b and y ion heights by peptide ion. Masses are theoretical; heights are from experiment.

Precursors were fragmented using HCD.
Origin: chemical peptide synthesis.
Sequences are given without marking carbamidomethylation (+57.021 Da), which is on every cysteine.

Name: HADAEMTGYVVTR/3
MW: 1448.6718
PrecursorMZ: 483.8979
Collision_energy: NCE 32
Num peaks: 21
175.1190 22 y1
209.1033 21 b2
237.6554 4 y4++
262.6086 1 b5++
276.1666 20 y2
319.1870 3 y5++
324.1302 11 b3
375.2350 79 y3
378.6527 4 b7++
395.1674 23 b4
407.1634 1 b8++
474.3035 90 y4
524.2100 100 b5
637.3668 37 y5
655.2504 34 b6
694.3882 77 y6
756.2981 4 b7
795.4359 30 y7
813.3196 25 b8
926.4764 3 y8
976.3829 7 b9

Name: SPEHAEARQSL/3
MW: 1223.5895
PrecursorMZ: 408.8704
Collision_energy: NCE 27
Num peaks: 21
110.0706 9 H immonium
132.1019 15 y1
185.0921 7 b2
219.1339 5 y2
226.1004 3 b4++
261.6190 2 b5++
326.1403 4 b6++
439.7094 5 b8++
451.1936 6 b4
456.2383 43 y8++
503.2936 5 y4
503.7387 34 b9++
520.7596 31 y9++
522.2307 3 b5
547.2547 28 b10++
569.2860 100 y10++
574.3307 30 y5
651.2733 3 b6
703.3734 24 y6
774.4105 34 y7
911.4694 7 y8

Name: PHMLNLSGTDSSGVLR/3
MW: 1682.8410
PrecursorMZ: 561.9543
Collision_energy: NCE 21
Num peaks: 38
175.1190 10 y1
235.1190 12 b2
266.1661 1 y5++
288.2030 16 y2
297.1469 6 b5++
309.6821 12 y6++
353.6889 19 b6++
366.1594 5 b3
367.1956 6 y7++
387.2714 10 y3
397.2049 43 b7++
417.7194 25 y8++
425.7156 13 b8++
444.2929 77 y4
446.2302 27 y9++
476.2395 29 b9++
479.2435 10 b4
489.7462 18 y10++
531.3250 79 y5
533.7529 77 b10++
546.2882 8 y11++
577.2690 39 b11++
593.2864 57 b5
618.3569 97 y6
620.7850 10 b12++
649.2957 5 b13++
698.8299 6 b14++
706.3705 67 b6
725.3719 2 y14++
733.3839 100 y7
755.3719 2 b15++
793.4025 45 b7
834.4316 28 y8
850.4240 32 b8
891.4531 77 y9
951.4717 9 b9
978.4850 28 y10
1066.4987 7 b10

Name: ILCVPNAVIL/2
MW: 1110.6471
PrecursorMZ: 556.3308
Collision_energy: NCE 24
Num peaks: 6
132.1019 30 y1
227.1754 16 b2
245.1860 71 y2
768.4073 67 b7
867.4757 100 b8
980.5598 31 b9

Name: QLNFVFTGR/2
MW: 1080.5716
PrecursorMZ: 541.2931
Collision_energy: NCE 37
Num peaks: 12
175.1190 17 y1
232.1404 12 y2
240.6319 1 y4++
242.1499 11 b2
333.1881 25 y3
356.1928 6 b3
480.2565 100 y4
503.2613 1 b4
579.3250 66 y5
726.3933 37 y6
840.4363 77 y7
953.5203 9 y8

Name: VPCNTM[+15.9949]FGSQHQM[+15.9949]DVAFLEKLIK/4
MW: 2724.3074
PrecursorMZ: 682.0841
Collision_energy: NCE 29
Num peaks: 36
147.1128 57 y1
197.1284 26 b2
260.1969 14 y2
357.1591 8 b3
372.2549 20 y6++
373.2809 13 y3
445.7891 51 y7++
471.2020 6 b4
481.3077 25 y8++
501.3759 26 y4
529.9570 5 y13+++
530.8419 16 y9++
572.2497 13 b5
620.6610 7 y16+++
630.4185 67 y5
702.2952 14 b12++
719.2851 23 b6
725.9023 6 y12++
743.5026 77 y6
752.3782 5 y19+++
775.8129 14 b13++
790.3925 14 y20+++
794.4318 17 y13++
833.3264 100 b14++
843.7360 17 y21+++
858.4611 13 y14++
866.3535 5 b7
876.0869 21 y22+++
882.8605 35 b15++
890.5710 91 y7
901.9771 12 y15++
918.3791 30 b16++
930.4879 23 y16++
961.6081 62 y8
991.9133 13 b17++
1004.0220 14 y17++

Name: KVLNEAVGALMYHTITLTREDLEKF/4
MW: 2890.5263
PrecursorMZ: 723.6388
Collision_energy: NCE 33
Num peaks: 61
166.0863 100 y1
228.1707 32 b2
292.6738 6 b5++
294.1812 71 y2
328.1923 9 b6++
341.2547 20 b3
377.7265 5 b7++
406.2372 9 b8++
423.2238 9 y3
441.7558 12 b9++
455.2976 5 b4
498.2979 8 b10++
519.2667 2 y8++
534.9544 22 y13+++
536.3079 13 y4
584.3402 22 b5
589.3088 11 y14+++
626.3326 7 y10++
632.9890 8 y15+++
651.3348 4 y5
655.3774 35 b6
670.6837 8 y16+++
682.8746 10 y11++
694.3627 5 y17+++
704.7260 2 b19+++
713.3699 13 y18+++
713.8792 12 b13++
733.3985 29 y12++
746.3927 7 y19+++
754.4457 13 b7
764.4030 11 b14++
770.0717 3 y20+++
786.0825 19 b21+++
801.9279 40 y13++
811.4672 20 b8
813.0859 2 y21+++
820.9451 4 b15++
823.7772 13 b22+++
866.7914 32 b23+++
871.4689 3 b16++
882.5043 35 b9
883.4596 33 y14++
888.7949 3 y23+++
909.4897 13 b24+++
936.4785 2 y7
948.9799 20 y15++
978.5348 5 b18++
995.5884 22 b10
1005.5219 12 y16++
1037.5262 6 y8
1041.0404 6 y17++
1069.5511 45 y18++
1119.0853 17 y19++
1126.6289 10 b11
1150.6102 2 y9
1154.6039 12 y20++
1219.1252 4 y21++
1251.6580 8 y10
1276.1467 3 y22++
1289.6923 4 b12
1299.6835 2 b23++

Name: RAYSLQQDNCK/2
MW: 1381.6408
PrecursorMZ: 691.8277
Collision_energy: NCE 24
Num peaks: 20
147.1128 21 y1
228.1455 4 b2
307.1435 43 y2
391.2088 18 b3
421.1864 100 y3
478.2408 9 b4
481.7382 3 b8++
536.2133 23 y4
538.7596 4 b9++
591.3250 40 b5
618.7750 34 b10++
664.2719 21 y5
719.3835 51 b6
792.3305 13 y6
847.4421 29 b7
962.4690 100 b8
992.4466 7 y8
1076.5120 42 b9
1155.5099 3 y9
1236.5426 24 b10

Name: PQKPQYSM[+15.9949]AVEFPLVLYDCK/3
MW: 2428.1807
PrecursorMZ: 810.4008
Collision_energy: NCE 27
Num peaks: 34
147.1128 3 y1
226.1186 27 b2
307.1435 22 y2
354.2136 21 b3
422.1704 12 y3
488.7315 7 b8++
504.2652 46 y8++
524.2501 39 b9++
573.7842 27 b10++
577.7994 23 y9++
579.3250 7 b5
585.2337 26 y4
638.3055 51 b11++
698.3178 45 y5
711.8397 25 b12++
742.3882 8 b6
760.3661 5 b13++
797.3862 26 y6
816.9081 5 b14++
829.4203 5 b7
866.4424 3 b15++
910.4703 13 y7
976.4557 3 b8
1007.5230 100 y8
1038.4945 4 y17++
1047.4928 9 b9
1102.5420 2 y18++
1146.5612 10 b10
1154.5914 25 y9
1275.6038 15 b11
1283.6340 35 y10
1382.7024 6 y11
1422.6722 11 b12
1453.7396 4 y12

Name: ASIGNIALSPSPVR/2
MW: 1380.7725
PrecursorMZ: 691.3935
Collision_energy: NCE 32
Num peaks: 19
159.0764 3 b2
175.1190 11 y1
272.1605 2 b3
329.1819 4 b4
371.2401 5 y3
443.2249 7 b5
458.2722 2 y4
470.2847 1 y9++
555.3250 45 y5
556.3090 14 b6
627.3461 2 b7
642.3569 59 y6
740.4301 1 b8
755.4410 46 y7
826.4781 100 y8
939.5622 19 y9
1053.6051 10 y10
1110.6266 22 y11
1223.7107 1 y12

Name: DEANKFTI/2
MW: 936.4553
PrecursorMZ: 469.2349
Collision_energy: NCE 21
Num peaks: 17
132.1019 48 y1
233.1496 30 y2
245.0768 92 b2
316.1139 14 b3
347.2001 3 y6++
353.1638 2 b6++
380.2180 3 y3
403.6876 24 b7++
411.7214 2 y7++
430.1569 5 b4
508.3130 8 y4
558.2518 8 b5
622.3559 28 y5
693.3930 100 y6
705.3203 26 b6
806.3679 60 b7
822.4356 1 y7